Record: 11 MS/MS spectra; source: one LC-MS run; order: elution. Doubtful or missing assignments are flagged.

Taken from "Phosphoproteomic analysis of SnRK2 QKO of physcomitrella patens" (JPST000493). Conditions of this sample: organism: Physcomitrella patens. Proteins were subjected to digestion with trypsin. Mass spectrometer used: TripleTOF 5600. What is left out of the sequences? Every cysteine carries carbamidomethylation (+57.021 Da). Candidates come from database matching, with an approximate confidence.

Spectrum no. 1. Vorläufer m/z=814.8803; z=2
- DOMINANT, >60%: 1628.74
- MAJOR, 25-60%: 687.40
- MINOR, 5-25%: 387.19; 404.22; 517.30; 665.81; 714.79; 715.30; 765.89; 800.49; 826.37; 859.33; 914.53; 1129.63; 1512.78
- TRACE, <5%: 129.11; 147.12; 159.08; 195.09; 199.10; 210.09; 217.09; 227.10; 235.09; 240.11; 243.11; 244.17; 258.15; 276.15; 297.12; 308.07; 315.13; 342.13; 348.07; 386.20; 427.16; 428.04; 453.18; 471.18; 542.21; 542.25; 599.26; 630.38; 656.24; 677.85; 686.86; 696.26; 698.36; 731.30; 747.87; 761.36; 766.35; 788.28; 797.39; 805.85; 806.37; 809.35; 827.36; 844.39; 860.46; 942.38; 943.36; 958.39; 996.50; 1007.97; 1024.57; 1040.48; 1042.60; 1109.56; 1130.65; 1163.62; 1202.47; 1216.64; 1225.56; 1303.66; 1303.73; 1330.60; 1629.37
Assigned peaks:
y1 147.12
y2 276.15
y3 404.22
y4 517.30
y5 630.38
y6 687.40
y7 800.49
y8 914.53
y9 1042.60
y10 1129.63
y11 1216.64
y12 1303.66
b2 159.08
b12 1225.56
y2-H2O 258.15
y3-H2O 386.20
y3-NH3 387.19
y9-H2O 1024.57
y13-H3PO4(2+) 686.86
b3-H2O 308.07
b4-H3PO4 315.13
b8-H3PO4 731.30
b9-H3PO4 844.39
precursor-H3PO4(2+) 765.89
precursor-NH3(2+) 806.37
Proposed sequence: GTS(+79.97)SSSQNIGLLQEK (prob. 0.55); alternatively GTSS(+79.97)SSQNIGLLQEK (prob. 0.40)

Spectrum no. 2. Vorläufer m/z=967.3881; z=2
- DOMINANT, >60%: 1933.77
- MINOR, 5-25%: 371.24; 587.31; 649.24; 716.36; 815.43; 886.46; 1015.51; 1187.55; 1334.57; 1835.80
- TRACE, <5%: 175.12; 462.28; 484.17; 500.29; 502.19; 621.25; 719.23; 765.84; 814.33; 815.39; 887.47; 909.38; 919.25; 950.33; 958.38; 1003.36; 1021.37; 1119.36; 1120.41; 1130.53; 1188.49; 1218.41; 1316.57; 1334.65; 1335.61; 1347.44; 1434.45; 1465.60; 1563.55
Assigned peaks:
y1 175.12
y3 371.24
y4 500.29
y5 587.31
y6 716.36
y7 815.43
y8 886.46
y9 1015.51
y10 1130.53
y11 1187.55
b8 919.25
b10 1119.36
b11 1218.41
b12 1347.44
b14 1563.55
b5-H3PO4 502.19
b6-H3PO4 649.24
b9-H3PO4 950.33
b10-H3PO4 1021.37
precursor-H2O(2+) 958.38
precursor 1933.77
Proposed sequence: SSES(+79.97)EFGDEAVESEPVR (prob. 0.45); alternatively S(+79.97)SESEFGDEAVESEPVR (prob. 0.40); alternatively SS(+79.97)ESEFGDEAVESEPVR (prob. 0.10)

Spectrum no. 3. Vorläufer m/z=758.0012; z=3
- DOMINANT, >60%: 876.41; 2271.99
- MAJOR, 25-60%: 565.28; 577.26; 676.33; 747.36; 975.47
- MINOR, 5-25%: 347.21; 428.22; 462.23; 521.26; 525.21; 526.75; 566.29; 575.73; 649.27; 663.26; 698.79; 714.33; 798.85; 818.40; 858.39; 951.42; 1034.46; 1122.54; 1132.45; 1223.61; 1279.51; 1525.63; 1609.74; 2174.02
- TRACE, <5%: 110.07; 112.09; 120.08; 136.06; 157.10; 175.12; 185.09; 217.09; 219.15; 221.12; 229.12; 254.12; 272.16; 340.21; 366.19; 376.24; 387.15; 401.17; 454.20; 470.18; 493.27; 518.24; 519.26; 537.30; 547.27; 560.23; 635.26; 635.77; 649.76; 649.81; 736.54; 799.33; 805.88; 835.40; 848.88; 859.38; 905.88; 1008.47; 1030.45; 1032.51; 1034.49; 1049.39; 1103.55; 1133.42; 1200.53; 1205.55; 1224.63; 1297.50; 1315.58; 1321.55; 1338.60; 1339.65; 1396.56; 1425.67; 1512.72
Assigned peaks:
y1 175.12
y3 347.21
y4 462.23
y5 577.26
y6 676.33
y7 747.36
y8 876.41
y9 975.47
y10 1122.54
y11 1223.61
y12 1338.60
y13 1425.67
y15 1609.74
b5 663.26
b9 1049.39
b9(2+) 525.21
b10(2+) 575.73
b11 1297.50
b11(2+) 649.27
b12 1396.56
b12(2+) 698.79
b13 1525.63
b14(2+) 798.85
b16(2+) 905.88
y5-NH3 560.23
y8-H2O 858.39
y8-NH3 859.38
b4-H3PO4 428.22
b5-H3PO4 565.28
b9-H3PO4 951.42
b10-H2O 1132.45
b10-NH3 1133.42
b10-H3PO4(2+) 526.75
b11-H2O 1279.51
b12-H3PO4(2+) 649.81
b13-H3PO4(2+) 714.33
precursor 2271.99
internal PSSD 387.15
internal AVDD 401.17
imm. H 110.07
imm. F 120.08
Proposed sequence: RTTS(+79.97)HPSSDTFVEAVDDTAR (prob. 0.45); alternatively RTT(+79.97)SHPSSDTFVEAVDDTAR (prob. 0.30); alternatively RT(+79.97)TSHPSSDTFVEAVDDTAR (prob. 0.25)

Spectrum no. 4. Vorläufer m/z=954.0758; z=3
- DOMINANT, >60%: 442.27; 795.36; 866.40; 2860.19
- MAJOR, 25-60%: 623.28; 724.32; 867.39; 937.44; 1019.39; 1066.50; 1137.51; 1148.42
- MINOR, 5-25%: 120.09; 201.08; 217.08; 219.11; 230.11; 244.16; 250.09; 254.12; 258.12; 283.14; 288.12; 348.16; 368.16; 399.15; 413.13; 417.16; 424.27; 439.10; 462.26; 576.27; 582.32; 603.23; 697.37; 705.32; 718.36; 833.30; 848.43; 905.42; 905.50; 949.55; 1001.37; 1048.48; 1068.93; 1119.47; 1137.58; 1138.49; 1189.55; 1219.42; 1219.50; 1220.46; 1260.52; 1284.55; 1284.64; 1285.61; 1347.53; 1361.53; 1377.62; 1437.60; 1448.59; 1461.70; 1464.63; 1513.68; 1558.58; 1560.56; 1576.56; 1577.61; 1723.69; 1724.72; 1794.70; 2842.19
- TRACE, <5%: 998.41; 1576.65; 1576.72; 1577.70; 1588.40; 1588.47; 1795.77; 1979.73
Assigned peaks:
y2 244.16
y4 442.27
y5 623.28
y6 724.32
y7 795.36
y8 866.40
y9 937.44
y10 1066.50
y11 1137.51
y14 1513.68
b2 217.08
b3 288.12
b4 417.16
b6 603.23
b10 1019.39
b11 1148.42
b13 1347.53
b14 1448.59
b15 1576.65
b16 1723.69
b17 1794.70
y7-H3PO4 697.37
y10-H2O 1048.48
b4-H2O 399.15
b10-H2O 1001.37
precursor 2860.19
internal FAE 348.16
Proposed sequence: SEAEGEDDSVEAQTQFAEAAATT(+79.97)PTPK (prob. 0.95)
Calculated mass: 2859.1971 Da | Intensity explained: 60% | Backbone bonds with an ion: 18 of 26

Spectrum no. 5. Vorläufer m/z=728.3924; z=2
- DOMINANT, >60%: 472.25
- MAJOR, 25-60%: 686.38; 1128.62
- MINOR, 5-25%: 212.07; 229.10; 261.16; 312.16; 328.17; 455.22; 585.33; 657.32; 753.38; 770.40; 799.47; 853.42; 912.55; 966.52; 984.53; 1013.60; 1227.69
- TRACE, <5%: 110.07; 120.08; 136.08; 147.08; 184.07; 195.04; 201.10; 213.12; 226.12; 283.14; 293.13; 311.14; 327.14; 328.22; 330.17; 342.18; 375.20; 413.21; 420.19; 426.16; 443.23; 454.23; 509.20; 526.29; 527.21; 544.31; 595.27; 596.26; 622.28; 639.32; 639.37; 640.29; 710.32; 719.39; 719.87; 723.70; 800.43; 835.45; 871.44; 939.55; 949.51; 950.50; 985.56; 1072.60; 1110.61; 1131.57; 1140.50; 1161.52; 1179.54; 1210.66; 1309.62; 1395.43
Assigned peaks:
y2 261.16
y3 375.20
y4 472.25
y5 585.33
y6 686.38
y7 799.47
y8 912.55
y9 1013.60
y10 1128.62
y11 1227.69
b2 229.10
b3 328.17
b6 657.32
b7 770.40
b8 871.44
b9 984.53
y4-NH3 455.22
y10-H2O 1110.61
y11-NH3 1210.66
b2-NH3 212.07
b3-NH3 311.14
b4-NH3 426.16
b5-NH3 527.21
b6-H2O 639.32
b6-NH3 640.29
b7-NH3 753.38
b9-H2O 966.52
a2 201.10
precursor-H2O(2+) 719.39
precursor-NH3(2+) 719.87
internal TLI 328.22
internal DTL 330.17
Proposed sequence: NNVDTLITIPNNK (prob. 0.99)
Calculated mass: 1454.7729 Da | Intensity explained: 78% | Backbone bonds with an ion: 10 of 12

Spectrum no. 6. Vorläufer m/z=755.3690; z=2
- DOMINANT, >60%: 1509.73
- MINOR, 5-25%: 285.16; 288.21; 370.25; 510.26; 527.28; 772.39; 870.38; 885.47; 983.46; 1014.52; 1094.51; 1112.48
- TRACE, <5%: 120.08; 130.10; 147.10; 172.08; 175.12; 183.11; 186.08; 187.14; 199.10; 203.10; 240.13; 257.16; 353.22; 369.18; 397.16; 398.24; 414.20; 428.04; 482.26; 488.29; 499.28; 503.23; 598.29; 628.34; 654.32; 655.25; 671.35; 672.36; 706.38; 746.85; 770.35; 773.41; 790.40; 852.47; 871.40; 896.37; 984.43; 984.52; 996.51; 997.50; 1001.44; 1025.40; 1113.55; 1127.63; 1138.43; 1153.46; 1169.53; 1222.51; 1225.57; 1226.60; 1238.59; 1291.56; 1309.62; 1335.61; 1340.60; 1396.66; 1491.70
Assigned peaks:
y1 175.12
y2 288.21
y4 488.29
y7 870.38
y8 983.46
y9 1112.48
y10 1225.57
y12 1396.66
b3 285.16
b4 398.24
b5 527.28
b12 1335.61
y6-H3PO4 671.35
y7-H3PO4 772.39
y8-H3PO4 885.47
y9-H3PO4 1014.52
y9-H2O 1094.51
y10-H3PO4 1127.63
b5-NH3 510.26
a3 257.16
a4 370.25
precursor-H3PO4(2+) 706.38
precursor-NH3(2+) 746.85
precursor 1509.73
internal GNIE 414.20
Proposed sequence: LGNIELTNS(+79.97)AELR (prob. 0.95)
Calculated mass: 1508.7236 Da | Intensity explained: 72% | Backbone bonds with an ion: 8 of 12

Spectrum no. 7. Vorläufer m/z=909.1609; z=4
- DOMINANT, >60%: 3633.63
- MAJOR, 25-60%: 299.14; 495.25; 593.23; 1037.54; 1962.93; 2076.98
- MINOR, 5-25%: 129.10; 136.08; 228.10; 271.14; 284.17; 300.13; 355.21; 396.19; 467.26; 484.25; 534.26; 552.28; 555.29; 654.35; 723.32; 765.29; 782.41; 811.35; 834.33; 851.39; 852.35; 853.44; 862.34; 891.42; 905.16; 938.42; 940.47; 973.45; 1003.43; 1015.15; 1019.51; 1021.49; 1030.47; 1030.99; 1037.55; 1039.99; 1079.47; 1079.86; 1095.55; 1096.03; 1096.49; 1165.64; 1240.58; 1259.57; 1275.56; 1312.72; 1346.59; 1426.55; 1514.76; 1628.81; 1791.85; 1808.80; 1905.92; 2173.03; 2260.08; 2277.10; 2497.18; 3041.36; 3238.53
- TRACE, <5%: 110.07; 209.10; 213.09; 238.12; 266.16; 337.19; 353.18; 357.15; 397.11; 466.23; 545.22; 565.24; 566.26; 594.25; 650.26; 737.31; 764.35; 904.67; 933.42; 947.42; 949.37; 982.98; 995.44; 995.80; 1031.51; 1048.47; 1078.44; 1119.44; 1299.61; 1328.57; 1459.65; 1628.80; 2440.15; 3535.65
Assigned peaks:
y2 284.17
y3 355.21
y4 484.25
y5 555.29
y6 654.35
y8 782.41
y9 853.44
y10 940.47
y11 1037.54
y12 1165.64
y13 1312.72
y15 1514.76
y16 1628.80
y17 1791.85
y18 1905.92
y19 1962.93
y20 2076.98
y21(2+) 1095.55
y22 2277.10
y23 2440.15
y24 2497.18
y25(2+) 1299.61
y29(3+) 995.44
y30 3041.36
y32(3+) 1079.86
b4 397.11
b6 593.23
b7 650.26
b9 862.34
b10 949.37
y1-H2O 129.10
y2-H2O 266.16
y4-H2O 466.23
y11-H2O 1019.51
y19-NH3(2+) 973.45
y20-NH3(2+) 1030.47
y21-NH3 2173.03
y22-NH3 2260.08
y24-NH3(2+) 1240.58
b3-H3PO4 228.10
b4-H3PO4 299.14
b5-H3PO4 396.19
b6-H3PO4 495.25
b7-H3PO4 552.28
b9-H3PO4 764.35
b10-H3PO4 851.39
b11-H3PO4 938.42
b12-H2O 1119.44
b13-H3PO4 1096.49
b14-H3PO4 1259.57
b15-H3PO4 1346.59
b15-H2O 1426.55
b16-H3PO4 1459.65
a6 565.24
precursor-H2O(4+) 904.67
precursor 3633.63
internal AH 209.10
internal PD 213.09
internal PDSSTG 545.22
imm. H 110.07
imm. Y 136.08
Proposed sequence: TGS(+79.97)APVGPDSSTGYSLNGNYNSDFKPSAGAVAEAHK (prob. 0.80); alternatively T(+79.97)GSAPVGPDSSTGYSLNGNYNSDFKPSAGAVAEAHK (prob. 0.20)

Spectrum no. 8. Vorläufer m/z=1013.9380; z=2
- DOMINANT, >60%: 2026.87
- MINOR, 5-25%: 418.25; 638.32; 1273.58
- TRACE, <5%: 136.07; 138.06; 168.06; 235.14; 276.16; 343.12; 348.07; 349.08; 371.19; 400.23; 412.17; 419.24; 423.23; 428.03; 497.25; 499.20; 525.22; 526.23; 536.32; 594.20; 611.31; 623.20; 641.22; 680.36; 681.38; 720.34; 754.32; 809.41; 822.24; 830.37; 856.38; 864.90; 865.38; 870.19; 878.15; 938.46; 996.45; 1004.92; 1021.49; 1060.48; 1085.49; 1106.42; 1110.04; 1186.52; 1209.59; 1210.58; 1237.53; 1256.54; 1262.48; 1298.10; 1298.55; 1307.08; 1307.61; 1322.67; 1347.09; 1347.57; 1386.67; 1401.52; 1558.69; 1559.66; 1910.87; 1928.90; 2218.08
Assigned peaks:
y2 276.16
y3 423.23
y4 536.32
y6 680.36
y7 809.41
y8 938.46
y9 1085.49
y10 1186.52
y11 1273.58
y12 1386.67
y14 1558.69
y15(2+) 830.37
b6 641.22
b7 754.32
y9-CH4SO 1021.49
y11-NH3 1256.54
y16-H3PO4(2+) 864.90
b4-H3PO4 371.19
b6-H2O 623.20
precursor-H2O(2+) 1004.92
precursor 2026.87
Proposed sequence: ISS(+79.97)TGDLSTM(+15.99)EEGSLFTR (prob. 0.50); alternatively ISST(+79.97)GDLSTM(+15.99)EEGSLFTR (prob. 0.25); alternatively IS(+79.97)STGDLSTM(+15.99)EEGSLFTR (prob. 0.20)

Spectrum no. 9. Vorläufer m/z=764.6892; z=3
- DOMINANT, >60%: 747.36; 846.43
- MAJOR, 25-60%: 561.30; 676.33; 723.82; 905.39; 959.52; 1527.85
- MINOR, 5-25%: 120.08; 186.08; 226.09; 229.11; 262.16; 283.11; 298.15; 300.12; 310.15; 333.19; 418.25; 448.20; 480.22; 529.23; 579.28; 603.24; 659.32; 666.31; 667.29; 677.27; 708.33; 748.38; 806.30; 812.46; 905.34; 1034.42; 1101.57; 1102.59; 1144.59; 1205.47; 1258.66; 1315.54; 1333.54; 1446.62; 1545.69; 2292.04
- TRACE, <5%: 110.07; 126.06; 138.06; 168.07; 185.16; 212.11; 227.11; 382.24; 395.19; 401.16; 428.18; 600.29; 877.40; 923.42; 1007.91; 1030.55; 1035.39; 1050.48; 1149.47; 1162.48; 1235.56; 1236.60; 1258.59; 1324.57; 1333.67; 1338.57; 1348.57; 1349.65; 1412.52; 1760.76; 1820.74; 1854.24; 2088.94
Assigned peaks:
y3 333.19
y5 561.30
y6 676.33
y7 747.36
y8 846.43
y9 959.52
y11 1144.59
b3 310.15
b6 677.27
b7 806.30
b8 905.39
b9 1034.42
b11 1205.47
b11(2+) 603.24
b12 1333.54
b12(2+) 667.29
b13 1446.62
b13(2+) 723.82
b14 1545.69
b5-H3PO4 480.22
b6-H3PO4 579.28
b7-H3PO4 708.33
b10-H3PO4 1050.48
b12-H3PO4 1235.56
b12-H2O 1315.54
precursor 2292.04
Proposed sequence: HATTS(+79.97)VEVENGQLVADLDASR (prob. 0.45); alternatively HATT(+79.97)SVEVENGQLVADLDASR (prob. 0.45); alternatively HAT(+79.97)TSVEVENGQLVADLDASR (prob. 0.05)

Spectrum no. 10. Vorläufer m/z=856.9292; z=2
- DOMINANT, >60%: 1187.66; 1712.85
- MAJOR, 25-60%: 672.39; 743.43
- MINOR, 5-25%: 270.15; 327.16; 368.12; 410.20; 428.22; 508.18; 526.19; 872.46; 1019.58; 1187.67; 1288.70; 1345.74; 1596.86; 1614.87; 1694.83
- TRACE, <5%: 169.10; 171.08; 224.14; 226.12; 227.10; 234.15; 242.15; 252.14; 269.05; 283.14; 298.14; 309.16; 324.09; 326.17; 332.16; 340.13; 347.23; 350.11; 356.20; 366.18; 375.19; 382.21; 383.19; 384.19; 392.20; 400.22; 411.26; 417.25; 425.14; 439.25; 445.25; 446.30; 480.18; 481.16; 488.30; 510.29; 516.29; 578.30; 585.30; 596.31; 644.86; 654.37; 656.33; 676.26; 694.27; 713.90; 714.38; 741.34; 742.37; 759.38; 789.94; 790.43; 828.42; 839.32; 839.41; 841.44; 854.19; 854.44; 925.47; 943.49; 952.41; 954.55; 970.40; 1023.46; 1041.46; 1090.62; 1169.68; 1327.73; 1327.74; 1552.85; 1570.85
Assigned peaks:
y2 234.15
y3 347.23
y4 446.30
y6 672.39
y7 743.43
y9 1019.58
y9(2+) 510.29
y10 1090.62
y11 1187.66
y12 1288.70
y12(2+) 644.86
y13 1345.74
b2 269.05
b3 368.12
b4 425.14
b5 526.19
b10 1041.46
y6-H2O 654.37
y13-H2O 1327.73
y14-H2O(2+) 713.90
y14-NH3(2+) 714.38
b2-H3PO4 171.08
b3-H3PO4 270.15
b3-H2O 350.11
b4-H3PO4 327.16
b5-H3PO4 428.22
b5-H2O 508.18
b7-H3PO4 596.31
b7-H2O 676.26
b8-H2O 839.32
b9-H3PO4 872.46
b9-H2O 952.41
b10-H3PO4 943.49
b10-H2O 1023.46
a3 340.13
precursor 1712.85
internal PA 169.10
internal PE 227.10
internal APE 298.14
internal PEV 326.17
internal PAY 332.16
internal PEVL 439.25
internal PAYI 445.25
Proposed sequence: S(+79.97)TVGTPAYIAPEVLSK (prob. 0.80); alternatively ST(+79.97)VGTPAYIAPEVLSK (prob. 0.20)

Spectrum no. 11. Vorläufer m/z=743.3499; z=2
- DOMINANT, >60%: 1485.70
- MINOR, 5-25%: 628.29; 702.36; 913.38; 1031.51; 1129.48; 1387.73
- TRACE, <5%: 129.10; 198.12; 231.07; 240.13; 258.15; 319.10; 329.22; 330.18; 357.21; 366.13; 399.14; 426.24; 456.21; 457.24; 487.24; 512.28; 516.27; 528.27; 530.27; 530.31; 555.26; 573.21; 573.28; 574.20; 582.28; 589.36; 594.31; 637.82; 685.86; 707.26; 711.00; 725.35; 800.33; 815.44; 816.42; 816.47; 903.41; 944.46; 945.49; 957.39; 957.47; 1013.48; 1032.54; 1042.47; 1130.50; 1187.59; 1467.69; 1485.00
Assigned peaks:
y5 628.29
y7 800.33
y9 1042.47
y10 1129.48
b3 258.15
b4 357.21
b6 573.28
y1-H2O 129.10
y5-H3PO4 530.31
y7-H3PO4 702.36
y8-H3PO4 815.44
y9-H3PO4 944.46
y10-H3PO4 1031.51
y12-H3PO4 1187.59
y12-H3PO4(2+) 594.31
y13-H3PO4(2+) 637.82
b3-H2O 240.13
b5-H2O 426.24
precursor 1485.70
Proposed sequence: LSGVSELGDTGRS(+79.97)K (prob. 0.80); alternatively LSGVSELGDT(+79.97)GRSK (prob. 0.20)